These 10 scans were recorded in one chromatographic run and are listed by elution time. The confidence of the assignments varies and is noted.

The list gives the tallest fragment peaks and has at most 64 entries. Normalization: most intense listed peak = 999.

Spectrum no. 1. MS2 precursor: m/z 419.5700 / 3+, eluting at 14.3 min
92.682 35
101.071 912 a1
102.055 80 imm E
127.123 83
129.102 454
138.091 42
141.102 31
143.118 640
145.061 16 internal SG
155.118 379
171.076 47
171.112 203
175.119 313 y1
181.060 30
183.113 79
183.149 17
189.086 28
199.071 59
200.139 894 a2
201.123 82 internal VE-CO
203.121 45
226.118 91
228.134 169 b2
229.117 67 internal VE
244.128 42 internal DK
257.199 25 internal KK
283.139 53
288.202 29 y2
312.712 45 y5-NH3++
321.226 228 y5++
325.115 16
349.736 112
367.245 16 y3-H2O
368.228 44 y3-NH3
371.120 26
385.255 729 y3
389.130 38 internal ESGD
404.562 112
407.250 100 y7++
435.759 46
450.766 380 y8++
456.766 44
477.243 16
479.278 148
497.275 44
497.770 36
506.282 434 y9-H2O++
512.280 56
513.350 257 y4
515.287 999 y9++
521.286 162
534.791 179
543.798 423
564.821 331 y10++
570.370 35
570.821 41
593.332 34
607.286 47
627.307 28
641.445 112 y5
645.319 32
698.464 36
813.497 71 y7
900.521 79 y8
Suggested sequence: [Carbamidomethyl]-AVESGDKKPLR (possible, 45%); else AVE[Carbamidomethyl]SGDKKPLR (unlikely, 15%); else AVESGD[Carbamidomethyl]KKPLR (unlikely, 5%)
The peaks do not settle the modification site.

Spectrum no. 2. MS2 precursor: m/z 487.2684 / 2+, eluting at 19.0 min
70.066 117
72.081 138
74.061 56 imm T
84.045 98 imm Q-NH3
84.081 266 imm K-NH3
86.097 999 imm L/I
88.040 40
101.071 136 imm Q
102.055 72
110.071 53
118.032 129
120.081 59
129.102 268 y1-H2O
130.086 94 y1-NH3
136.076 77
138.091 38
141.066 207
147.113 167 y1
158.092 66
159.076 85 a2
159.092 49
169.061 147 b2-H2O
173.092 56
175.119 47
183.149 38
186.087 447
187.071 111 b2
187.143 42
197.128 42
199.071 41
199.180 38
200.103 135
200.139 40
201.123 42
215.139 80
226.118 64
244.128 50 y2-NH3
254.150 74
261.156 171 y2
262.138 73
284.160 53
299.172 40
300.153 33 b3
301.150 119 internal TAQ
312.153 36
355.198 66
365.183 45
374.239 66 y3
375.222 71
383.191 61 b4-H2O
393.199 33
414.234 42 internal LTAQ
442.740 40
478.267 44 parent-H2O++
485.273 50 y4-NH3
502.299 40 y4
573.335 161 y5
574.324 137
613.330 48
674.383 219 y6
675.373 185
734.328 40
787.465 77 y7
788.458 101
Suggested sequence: AN[Deamidated]LTAQINK (possible, 50%)

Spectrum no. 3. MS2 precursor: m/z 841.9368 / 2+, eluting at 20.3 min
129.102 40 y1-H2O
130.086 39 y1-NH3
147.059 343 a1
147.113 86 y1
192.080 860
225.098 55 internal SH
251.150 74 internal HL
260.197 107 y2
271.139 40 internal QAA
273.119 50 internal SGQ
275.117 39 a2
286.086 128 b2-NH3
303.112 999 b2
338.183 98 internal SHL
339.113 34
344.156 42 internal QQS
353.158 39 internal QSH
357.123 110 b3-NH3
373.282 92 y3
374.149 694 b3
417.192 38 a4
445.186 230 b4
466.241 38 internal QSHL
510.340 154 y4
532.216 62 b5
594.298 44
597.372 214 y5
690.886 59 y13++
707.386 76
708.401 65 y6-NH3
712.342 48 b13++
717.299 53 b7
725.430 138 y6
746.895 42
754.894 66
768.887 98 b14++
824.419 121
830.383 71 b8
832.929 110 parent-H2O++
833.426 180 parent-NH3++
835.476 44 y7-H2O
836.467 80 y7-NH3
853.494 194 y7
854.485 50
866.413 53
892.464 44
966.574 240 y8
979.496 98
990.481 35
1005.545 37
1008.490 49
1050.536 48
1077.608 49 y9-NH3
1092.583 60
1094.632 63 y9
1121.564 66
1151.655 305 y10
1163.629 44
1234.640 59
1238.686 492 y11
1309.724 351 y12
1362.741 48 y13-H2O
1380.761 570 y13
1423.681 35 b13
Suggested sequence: [Carbamyl]-MQAASGQLQQSHLLK (possible, 60%)

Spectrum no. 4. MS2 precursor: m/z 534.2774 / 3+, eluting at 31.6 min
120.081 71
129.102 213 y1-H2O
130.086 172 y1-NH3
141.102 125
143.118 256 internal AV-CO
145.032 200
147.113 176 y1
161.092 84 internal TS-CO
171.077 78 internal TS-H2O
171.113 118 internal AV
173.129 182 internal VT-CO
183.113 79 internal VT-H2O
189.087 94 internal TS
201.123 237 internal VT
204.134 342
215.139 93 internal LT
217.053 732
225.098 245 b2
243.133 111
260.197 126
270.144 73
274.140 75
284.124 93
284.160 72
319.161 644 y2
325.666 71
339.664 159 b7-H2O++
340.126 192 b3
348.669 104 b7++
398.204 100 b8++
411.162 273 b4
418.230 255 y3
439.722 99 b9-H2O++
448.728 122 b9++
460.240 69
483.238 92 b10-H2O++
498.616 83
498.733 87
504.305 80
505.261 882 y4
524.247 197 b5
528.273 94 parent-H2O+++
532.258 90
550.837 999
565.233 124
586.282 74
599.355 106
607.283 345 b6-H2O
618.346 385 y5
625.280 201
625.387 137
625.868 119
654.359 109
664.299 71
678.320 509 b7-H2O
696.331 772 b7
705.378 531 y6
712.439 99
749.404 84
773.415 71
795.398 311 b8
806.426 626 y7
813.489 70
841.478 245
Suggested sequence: SHDALTAVTSLSVD[Carbamidomethyl]K (likely, 75%)

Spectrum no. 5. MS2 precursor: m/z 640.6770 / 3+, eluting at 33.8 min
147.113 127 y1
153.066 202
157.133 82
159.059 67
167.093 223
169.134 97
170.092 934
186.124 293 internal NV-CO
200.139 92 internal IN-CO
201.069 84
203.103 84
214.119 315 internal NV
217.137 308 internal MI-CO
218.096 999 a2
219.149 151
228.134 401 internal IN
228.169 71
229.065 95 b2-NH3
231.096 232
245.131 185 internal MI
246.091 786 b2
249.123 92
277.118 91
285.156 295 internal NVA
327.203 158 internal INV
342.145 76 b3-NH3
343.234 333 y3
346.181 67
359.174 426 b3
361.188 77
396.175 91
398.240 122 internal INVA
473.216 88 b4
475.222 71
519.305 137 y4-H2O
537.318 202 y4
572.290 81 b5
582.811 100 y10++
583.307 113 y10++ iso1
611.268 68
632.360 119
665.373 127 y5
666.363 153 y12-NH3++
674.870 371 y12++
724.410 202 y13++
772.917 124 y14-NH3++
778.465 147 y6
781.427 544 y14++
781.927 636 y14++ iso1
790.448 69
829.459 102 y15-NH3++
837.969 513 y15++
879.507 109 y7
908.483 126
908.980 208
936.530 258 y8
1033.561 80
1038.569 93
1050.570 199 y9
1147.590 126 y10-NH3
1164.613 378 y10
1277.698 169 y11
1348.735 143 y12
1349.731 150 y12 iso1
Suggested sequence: NMINVALNNGTLQH[Carbamidomethyl]PVK (probable, 90%)

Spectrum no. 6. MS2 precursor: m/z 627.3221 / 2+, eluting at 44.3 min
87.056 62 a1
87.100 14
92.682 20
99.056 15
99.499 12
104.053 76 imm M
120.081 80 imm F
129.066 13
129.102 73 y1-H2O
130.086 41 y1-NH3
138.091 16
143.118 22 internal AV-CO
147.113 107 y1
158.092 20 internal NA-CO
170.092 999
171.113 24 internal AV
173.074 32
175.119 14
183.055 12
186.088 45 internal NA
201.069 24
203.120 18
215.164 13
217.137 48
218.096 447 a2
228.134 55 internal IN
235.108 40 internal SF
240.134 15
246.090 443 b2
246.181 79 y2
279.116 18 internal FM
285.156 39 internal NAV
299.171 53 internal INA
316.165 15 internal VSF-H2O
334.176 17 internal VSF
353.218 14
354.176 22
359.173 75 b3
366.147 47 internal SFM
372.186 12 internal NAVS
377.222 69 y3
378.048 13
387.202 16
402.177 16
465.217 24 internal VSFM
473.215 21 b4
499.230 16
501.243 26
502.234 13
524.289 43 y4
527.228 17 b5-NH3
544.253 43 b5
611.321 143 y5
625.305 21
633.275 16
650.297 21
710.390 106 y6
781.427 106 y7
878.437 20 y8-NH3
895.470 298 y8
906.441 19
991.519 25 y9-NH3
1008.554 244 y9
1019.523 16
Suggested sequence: [Carbamidomethyl]-GMINAVSFMVK (possible, 55%); else GM[Carbamidomethyl]INAVSFMVK (unlikely, 20%)
The peaks do not settle the modification site.

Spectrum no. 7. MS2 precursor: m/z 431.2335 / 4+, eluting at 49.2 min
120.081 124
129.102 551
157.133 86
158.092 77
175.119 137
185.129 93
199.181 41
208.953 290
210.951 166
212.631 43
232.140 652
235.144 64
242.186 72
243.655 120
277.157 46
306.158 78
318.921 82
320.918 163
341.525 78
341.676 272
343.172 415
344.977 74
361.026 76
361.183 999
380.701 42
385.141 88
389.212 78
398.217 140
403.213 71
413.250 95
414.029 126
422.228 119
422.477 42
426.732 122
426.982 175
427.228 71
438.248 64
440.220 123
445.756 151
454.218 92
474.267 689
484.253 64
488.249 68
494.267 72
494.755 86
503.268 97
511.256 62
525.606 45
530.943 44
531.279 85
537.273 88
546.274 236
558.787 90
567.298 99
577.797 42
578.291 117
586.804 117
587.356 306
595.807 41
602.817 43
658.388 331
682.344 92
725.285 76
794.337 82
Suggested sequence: no reliable match

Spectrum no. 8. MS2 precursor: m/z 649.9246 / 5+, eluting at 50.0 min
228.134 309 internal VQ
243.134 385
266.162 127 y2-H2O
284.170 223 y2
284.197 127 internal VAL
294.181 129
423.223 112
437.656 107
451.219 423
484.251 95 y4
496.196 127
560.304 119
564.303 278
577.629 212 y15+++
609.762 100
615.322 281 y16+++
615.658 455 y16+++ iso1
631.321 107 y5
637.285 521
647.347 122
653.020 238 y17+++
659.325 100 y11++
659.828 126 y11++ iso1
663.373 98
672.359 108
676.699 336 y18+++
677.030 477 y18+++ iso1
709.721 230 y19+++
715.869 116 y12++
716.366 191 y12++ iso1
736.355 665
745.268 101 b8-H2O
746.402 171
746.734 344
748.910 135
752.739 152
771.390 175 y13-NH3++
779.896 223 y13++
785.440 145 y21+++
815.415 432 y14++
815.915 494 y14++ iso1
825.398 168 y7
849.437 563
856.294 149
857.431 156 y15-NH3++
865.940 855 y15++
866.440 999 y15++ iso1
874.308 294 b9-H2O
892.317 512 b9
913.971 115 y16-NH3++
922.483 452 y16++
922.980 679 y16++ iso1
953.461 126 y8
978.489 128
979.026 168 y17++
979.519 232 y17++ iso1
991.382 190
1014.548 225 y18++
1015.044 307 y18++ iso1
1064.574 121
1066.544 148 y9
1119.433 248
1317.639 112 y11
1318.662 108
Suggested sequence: [Carbamyl]-GTNDSGSTEVQVALLTAQINHLQGHFAEHK (possible, 60%)

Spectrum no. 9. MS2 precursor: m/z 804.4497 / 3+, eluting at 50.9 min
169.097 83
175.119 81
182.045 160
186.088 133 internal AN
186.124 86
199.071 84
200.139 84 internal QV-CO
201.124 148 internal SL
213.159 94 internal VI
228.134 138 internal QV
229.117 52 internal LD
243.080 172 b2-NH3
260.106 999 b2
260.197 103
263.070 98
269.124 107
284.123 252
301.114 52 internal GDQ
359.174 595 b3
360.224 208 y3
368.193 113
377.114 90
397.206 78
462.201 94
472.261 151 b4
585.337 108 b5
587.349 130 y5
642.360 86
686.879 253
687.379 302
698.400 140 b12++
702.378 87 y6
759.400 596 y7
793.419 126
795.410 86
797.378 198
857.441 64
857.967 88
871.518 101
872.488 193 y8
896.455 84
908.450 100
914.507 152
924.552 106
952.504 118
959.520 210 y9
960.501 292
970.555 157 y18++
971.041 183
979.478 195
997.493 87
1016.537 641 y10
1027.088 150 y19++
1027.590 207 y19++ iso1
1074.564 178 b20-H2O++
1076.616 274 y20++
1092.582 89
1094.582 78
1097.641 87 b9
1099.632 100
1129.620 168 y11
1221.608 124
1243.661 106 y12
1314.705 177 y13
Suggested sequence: MQVILLDK[Carbamidomethyl]VANLGSLGDQVNVK (possible, 45%); else MQVILLD[Carbamidomethyl]KVANLGSLGDQVNVK (unlikely, 25%)
The peaks do not settle the modification site.

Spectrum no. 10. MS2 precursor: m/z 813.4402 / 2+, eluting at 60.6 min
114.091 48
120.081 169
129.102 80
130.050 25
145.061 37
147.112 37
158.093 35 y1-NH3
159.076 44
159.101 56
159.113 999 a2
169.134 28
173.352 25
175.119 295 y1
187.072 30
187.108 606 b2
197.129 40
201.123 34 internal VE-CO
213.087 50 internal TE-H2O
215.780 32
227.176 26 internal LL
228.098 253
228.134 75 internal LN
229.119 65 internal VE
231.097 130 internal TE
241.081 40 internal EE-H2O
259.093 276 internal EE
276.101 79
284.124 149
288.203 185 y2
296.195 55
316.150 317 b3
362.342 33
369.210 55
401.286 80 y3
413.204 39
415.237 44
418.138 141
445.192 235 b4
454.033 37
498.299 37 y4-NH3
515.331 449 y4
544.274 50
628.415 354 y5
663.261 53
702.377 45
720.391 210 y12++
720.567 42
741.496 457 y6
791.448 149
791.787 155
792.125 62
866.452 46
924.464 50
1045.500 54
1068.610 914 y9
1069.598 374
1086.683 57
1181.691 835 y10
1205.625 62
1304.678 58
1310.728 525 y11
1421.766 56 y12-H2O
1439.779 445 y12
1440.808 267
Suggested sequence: SVEELN[Ammonia-loss]TELLNLLR (likely, 70%)

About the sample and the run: Recorded for this sample: method: data-dependent acquisition. enzyme=trypsin. Acquired with HCD fragmentation.